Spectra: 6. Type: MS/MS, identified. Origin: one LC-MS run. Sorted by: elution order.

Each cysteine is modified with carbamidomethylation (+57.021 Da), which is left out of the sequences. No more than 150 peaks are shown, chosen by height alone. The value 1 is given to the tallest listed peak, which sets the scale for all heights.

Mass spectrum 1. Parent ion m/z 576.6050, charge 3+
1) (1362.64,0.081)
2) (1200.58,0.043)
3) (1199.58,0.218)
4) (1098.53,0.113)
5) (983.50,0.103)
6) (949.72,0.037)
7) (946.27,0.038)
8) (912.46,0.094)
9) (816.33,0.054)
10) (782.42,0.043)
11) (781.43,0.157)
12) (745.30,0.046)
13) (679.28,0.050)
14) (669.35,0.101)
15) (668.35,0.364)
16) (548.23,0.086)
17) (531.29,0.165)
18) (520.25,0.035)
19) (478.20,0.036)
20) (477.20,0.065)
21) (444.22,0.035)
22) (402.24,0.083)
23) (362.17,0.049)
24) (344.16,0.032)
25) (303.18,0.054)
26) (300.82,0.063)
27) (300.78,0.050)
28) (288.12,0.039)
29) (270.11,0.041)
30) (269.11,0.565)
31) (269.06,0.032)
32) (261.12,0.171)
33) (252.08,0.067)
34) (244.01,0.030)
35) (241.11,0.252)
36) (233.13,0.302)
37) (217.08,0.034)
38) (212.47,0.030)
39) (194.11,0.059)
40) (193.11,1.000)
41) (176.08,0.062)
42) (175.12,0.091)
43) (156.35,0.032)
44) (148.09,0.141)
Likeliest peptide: HMPYTDAMIHEVQR (very strong, 99%)
Error: +0.7 ppm
Peak labels:
269.11,b2
668.35,y5
233.13,internal PY-CO
241.11,a2
1199.58,y10
261.12,internal PY
531.29,y4
781.43,y6
1098.53,y9
983.50,y8
669.35,y5 M+1
912.46,y7
175.12,y1
548.23,internal PYTDA
402.24,y3
1362.64,y11
303.18,y2
816.33,b7
362.17,internal PYT
745.30,b6
1200.58,y10 M+1
270.11,b2 M+1
217.08,internal TD

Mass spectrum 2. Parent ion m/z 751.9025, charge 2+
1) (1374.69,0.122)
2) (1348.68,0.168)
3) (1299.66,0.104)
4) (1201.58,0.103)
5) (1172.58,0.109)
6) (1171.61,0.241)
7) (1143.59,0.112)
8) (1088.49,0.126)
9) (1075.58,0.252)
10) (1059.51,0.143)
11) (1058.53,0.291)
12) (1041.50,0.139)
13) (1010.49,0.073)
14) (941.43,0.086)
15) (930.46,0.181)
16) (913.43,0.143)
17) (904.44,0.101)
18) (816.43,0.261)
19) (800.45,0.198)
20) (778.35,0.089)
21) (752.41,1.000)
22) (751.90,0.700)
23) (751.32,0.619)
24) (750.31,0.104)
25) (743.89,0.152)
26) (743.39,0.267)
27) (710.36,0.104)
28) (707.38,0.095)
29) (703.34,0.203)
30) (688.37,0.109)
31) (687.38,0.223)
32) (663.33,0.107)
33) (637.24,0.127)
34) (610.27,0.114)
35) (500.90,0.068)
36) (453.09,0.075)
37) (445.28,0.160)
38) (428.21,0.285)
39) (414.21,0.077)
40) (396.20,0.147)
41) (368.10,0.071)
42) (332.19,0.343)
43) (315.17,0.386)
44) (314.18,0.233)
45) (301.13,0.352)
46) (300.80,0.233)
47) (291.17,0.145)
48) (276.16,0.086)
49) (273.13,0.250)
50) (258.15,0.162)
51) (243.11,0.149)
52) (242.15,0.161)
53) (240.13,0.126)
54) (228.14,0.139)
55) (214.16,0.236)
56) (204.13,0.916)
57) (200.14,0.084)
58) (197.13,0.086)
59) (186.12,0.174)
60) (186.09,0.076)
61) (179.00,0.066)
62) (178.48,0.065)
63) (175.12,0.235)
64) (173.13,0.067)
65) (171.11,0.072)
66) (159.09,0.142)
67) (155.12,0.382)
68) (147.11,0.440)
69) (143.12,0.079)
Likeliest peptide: KEVYAHAGTTLQGK (strong, 90%)
Error: +1.0 ppm
Peak labels:
204.13,y2
751.90,precursor++
147.11,y1
315.17,y3-NH3
332.19,y3
1058.53,b10
743.39,precursor-NH3++
1171.61,b11
314.18,y3-H2O
687.38,y7-NH3
186.12,y2-H2O
258.15,b2
445.28,y4
743.89,precursor-NH3++ M+1
1041.50,b10-NH3
240.13,b2-H2O
1374.69,y13
1299.66,b12
710.36,b6-H2O

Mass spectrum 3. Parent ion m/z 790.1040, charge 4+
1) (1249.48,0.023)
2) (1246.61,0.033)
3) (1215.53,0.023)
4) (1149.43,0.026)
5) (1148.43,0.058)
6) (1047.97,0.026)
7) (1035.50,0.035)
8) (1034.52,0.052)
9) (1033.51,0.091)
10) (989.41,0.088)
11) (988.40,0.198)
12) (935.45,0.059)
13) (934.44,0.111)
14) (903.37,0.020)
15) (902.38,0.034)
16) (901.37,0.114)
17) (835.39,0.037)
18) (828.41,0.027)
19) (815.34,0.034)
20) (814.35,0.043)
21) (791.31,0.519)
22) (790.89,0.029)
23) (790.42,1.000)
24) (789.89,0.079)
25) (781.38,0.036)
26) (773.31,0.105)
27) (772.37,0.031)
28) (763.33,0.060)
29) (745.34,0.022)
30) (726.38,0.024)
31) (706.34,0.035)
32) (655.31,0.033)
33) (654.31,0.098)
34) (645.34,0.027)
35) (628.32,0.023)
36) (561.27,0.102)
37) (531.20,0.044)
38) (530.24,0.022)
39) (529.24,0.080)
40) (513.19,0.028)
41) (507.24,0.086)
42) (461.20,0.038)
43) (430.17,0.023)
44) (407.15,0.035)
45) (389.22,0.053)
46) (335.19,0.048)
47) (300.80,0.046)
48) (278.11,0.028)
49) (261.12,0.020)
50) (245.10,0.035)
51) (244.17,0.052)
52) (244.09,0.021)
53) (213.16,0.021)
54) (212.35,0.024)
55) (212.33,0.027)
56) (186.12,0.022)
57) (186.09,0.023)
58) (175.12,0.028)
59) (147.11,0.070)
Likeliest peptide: LPM(+15.99)PHLKDELHHSGWNTCSSCFGDSTK (strong, 90%)
Error: +0.5 ppm
Peak labels:
988.40,y9
901.37,y8
654.31,y6
989.41,y9 M+1
507.24,y5
147.11,y1
1148.43,y10
335.19,y3
814.35,y7
835.39,b21+++
407.15,internal FGDS
902.38,y8 M+1
655.31,y6 M+1
1149.43,y10 M+1
1249.48,y11
903.37,y8 M+2

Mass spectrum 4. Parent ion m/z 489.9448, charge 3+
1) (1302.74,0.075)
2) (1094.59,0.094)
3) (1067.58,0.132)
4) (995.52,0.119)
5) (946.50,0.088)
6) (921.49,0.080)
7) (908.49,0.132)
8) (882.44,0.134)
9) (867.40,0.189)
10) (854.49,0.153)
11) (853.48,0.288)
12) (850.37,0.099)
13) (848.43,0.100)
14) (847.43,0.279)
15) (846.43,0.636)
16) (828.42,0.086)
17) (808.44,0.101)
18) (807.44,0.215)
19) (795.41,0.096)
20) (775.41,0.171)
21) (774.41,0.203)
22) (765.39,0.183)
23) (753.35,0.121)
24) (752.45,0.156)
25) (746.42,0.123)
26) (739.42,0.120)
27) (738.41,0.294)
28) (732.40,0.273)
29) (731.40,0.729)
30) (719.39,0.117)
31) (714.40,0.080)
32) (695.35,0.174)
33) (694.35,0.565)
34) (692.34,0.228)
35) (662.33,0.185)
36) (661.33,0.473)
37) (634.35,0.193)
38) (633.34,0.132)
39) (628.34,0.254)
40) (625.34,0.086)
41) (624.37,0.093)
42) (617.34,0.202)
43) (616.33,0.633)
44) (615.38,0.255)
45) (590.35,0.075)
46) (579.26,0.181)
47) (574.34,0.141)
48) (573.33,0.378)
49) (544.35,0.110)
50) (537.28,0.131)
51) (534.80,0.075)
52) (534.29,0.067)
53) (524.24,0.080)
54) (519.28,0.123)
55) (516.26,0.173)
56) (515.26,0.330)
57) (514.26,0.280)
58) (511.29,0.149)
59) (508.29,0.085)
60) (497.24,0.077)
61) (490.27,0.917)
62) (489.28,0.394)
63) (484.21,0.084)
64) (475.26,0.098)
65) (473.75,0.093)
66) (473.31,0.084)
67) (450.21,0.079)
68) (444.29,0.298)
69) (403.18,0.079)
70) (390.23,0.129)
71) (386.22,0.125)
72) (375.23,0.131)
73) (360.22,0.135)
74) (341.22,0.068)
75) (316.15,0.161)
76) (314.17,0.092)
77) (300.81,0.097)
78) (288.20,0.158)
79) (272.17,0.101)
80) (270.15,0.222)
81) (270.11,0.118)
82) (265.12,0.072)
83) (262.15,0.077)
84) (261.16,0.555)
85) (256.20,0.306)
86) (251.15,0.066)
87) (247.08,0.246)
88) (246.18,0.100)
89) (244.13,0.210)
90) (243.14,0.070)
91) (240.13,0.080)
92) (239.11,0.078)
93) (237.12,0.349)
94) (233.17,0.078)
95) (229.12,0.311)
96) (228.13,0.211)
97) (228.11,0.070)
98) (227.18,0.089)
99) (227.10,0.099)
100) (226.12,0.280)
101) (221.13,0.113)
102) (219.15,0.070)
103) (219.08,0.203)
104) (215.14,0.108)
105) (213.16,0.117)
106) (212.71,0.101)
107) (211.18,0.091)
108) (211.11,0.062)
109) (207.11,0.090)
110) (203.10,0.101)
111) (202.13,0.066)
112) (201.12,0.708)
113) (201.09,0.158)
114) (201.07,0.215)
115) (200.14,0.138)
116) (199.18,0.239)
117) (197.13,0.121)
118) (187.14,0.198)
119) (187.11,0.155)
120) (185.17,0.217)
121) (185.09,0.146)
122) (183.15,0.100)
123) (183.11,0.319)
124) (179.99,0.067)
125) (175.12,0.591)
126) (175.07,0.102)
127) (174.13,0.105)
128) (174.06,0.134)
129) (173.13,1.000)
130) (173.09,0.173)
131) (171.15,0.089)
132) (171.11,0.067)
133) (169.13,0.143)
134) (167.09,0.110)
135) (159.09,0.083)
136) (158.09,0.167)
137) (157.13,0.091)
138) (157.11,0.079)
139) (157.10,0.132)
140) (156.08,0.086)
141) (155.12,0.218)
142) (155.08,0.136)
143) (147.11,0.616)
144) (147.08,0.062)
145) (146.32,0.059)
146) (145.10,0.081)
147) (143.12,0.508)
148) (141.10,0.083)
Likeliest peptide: LSSLDVTHAALVNK (very strong, 99%)
Error: +2.2 ppm
Peak labels:
173.13,a2
201.12,b2
147.11,y1
261.16,y2
183.11,b2-H2O
853.48,y8
615.38,y6
270.15,b3-H2O
244.13,y2-NH3
634.35,y12++
316.15,internal SLD
854.49,y8 M+1
360.22,y3
1067.58,y10
995.52,b10
544.35,y5
174.13,a2 M+1
625.34,y12-H2O++
473.31,y4
534.80,y10++ M+1
534.29,y10++
202.13,b2 M+1

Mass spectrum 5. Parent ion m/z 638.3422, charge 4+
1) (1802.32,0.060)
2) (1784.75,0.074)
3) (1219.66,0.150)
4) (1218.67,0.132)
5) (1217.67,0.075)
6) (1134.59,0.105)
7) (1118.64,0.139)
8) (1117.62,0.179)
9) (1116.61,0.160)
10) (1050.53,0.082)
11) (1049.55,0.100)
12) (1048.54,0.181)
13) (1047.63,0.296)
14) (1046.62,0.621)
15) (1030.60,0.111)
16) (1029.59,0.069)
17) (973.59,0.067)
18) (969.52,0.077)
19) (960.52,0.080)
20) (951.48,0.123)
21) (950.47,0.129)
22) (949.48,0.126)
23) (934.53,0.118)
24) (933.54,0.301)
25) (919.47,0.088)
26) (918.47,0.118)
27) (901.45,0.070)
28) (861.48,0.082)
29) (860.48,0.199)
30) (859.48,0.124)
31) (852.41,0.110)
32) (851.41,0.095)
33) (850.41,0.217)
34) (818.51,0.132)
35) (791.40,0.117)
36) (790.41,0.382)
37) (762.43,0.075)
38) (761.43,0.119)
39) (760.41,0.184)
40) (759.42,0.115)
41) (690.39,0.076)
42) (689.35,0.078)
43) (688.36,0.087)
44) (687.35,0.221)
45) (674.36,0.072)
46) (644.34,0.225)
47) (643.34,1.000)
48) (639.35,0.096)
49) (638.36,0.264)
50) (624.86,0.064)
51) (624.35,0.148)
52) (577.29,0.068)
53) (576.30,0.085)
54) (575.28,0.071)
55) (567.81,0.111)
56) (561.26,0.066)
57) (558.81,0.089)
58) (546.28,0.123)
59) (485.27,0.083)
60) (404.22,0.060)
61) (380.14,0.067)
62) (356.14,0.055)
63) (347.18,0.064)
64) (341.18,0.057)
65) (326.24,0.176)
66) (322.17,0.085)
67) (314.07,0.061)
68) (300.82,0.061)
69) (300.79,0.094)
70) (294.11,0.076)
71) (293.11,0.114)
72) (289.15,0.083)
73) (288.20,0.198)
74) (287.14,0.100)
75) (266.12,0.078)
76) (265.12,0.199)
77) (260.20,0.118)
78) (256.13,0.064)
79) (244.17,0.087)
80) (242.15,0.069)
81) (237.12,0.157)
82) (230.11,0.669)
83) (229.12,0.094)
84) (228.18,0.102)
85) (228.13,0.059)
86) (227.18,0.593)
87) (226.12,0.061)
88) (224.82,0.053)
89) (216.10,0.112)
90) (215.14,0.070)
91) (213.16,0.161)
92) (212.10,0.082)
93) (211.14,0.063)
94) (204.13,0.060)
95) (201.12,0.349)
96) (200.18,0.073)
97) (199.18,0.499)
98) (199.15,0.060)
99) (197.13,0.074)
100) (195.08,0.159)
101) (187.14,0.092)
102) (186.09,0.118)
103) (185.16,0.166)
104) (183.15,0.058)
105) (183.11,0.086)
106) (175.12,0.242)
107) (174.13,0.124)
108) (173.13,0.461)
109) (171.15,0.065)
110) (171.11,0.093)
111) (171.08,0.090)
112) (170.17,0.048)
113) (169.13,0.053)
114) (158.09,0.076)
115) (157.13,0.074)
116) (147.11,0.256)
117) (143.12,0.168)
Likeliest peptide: LLHQHGISTFLVTNAQFPEEIR (strong, 90%)
Error: +0.2 ppm
Peak labels:
643.34,y5
227.18,b2
199.18,a2
790.41,y6
175.12,y1
288.20,y2
1117.62,b10-H2O M+1
1116.61,b10-H2O
624.35,b11++
546.28,y4
918.47,y7
791.40,y6 M+1
567.81,b10++
1134.59,b10
228.18,b2 M+1
287.14,internal TNA
558.81,b10-H2O++
919.47,y7 M+1
322.17,y5++
485.27,b9-H2O++
969.52,b9-H2O
158.09,y1-NH3
200.18,a2 M+1
901.45,y7-NH3

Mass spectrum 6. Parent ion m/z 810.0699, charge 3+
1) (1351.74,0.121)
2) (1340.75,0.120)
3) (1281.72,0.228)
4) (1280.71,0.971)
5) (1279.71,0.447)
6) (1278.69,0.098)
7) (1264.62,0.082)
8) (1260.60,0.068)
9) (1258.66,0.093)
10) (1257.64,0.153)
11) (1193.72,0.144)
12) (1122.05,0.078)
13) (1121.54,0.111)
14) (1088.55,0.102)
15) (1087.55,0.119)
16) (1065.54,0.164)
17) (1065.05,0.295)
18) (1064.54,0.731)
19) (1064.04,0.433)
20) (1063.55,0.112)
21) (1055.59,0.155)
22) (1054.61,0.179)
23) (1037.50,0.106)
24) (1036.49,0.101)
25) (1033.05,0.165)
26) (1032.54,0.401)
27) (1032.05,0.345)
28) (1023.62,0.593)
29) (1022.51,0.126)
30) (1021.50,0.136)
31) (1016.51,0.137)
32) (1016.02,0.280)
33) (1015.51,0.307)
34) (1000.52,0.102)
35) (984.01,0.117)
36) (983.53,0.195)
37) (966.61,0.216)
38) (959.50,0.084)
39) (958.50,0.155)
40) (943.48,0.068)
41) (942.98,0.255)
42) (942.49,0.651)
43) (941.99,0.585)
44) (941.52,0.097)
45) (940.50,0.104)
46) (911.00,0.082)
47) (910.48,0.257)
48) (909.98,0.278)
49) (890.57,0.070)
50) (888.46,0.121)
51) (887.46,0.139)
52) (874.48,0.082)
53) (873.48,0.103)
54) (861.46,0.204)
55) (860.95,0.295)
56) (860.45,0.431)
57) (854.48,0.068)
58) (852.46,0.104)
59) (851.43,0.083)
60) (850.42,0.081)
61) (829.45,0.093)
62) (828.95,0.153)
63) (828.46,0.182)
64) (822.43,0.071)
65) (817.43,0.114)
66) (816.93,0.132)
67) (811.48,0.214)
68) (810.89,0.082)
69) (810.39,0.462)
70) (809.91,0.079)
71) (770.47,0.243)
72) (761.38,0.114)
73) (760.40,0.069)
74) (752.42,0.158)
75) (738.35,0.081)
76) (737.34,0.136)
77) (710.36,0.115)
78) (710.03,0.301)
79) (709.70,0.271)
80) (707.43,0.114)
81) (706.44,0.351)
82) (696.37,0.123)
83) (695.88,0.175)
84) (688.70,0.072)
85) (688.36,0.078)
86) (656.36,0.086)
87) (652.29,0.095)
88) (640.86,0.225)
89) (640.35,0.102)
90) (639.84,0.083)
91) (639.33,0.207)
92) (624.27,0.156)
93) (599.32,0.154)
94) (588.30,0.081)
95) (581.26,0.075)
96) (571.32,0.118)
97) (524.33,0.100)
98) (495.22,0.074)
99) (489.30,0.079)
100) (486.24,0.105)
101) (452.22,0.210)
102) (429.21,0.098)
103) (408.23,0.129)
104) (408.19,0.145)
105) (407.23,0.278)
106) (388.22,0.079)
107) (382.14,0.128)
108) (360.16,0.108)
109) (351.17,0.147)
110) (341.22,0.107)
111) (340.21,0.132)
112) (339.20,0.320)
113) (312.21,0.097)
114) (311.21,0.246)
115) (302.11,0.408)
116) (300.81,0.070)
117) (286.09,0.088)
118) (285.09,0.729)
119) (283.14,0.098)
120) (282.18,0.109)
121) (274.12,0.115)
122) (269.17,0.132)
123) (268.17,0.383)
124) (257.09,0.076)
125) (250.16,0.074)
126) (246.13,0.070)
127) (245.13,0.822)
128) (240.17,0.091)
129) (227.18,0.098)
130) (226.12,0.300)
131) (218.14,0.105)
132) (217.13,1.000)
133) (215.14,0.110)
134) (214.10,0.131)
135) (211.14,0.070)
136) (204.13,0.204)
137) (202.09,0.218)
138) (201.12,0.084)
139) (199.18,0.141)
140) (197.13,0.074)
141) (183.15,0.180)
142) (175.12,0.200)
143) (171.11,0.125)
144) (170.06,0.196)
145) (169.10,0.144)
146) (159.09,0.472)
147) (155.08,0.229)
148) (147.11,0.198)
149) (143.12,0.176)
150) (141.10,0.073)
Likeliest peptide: WDPFYSEILGRPTTLAETM(+15.99)GK (very strong, 99%)
Error: +4.0 ppm
Peak labels:
1064.54,y10
942.49,y17++ M+1
941.99,y17++
159.09,imm. W
1064.04,y19++
860.45,y16++
302.11,b2
1032.54,y19-CH4SO++ M+1
1032.05,y19-CH4SO++
1015.51,y18++
710.03,y19+++ M+1
860.95,y16++ M+1
1016.02,y18++ M+1
909.98,y17-CH4SO++
709.70,y19+++
910.48,y17-CH4SO++ M+1
452.22,y4
639.33,y12++
861.46,y16++ M+2
204.13,y2
147.11,y1
828.46,y16-CH4SO++
695.88,y13++
1033.05,y19-CH4SO++ M+2
1065.54,y10 M+1
752.42,y14++
624.27,internal PFYSE
828.95,y16-CH4SO++ M+1
351.17,y3
408.19,internal PFY
1016.51,y18++ M+2
816.93,y15++
274.12,a2
710.36,y19+++ M+2
817.43,y15++ M+1
1121.54,y20++
360.16,internal DPF
652.29,y6
829.45,y16-CH4SO++ M+2
639.84,y12++ M+1
851.43,y16-H2O++
588.30,y6-CH4SO
388.22,y4-CH4SO
1122.05,y20++ M+1
581.26,y5
495.22,internal PFYS

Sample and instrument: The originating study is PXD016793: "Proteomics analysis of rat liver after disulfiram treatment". The sample material stems from Rattus norvegicus. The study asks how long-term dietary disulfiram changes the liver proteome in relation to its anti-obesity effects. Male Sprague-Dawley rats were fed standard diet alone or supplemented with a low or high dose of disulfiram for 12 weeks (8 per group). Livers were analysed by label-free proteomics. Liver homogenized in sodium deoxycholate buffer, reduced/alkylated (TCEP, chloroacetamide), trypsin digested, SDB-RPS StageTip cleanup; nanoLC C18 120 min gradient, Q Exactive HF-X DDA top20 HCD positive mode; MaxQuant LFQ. Sample conditions: strain: Sprague-Dawley; material: liver; treatment: disulfiram; dose: 100 mg/kg body weight; medium: standard diet; time: 12 weeks. Proteins were subjected to digestion with trypsin. The data were collected using HCD fragmentation.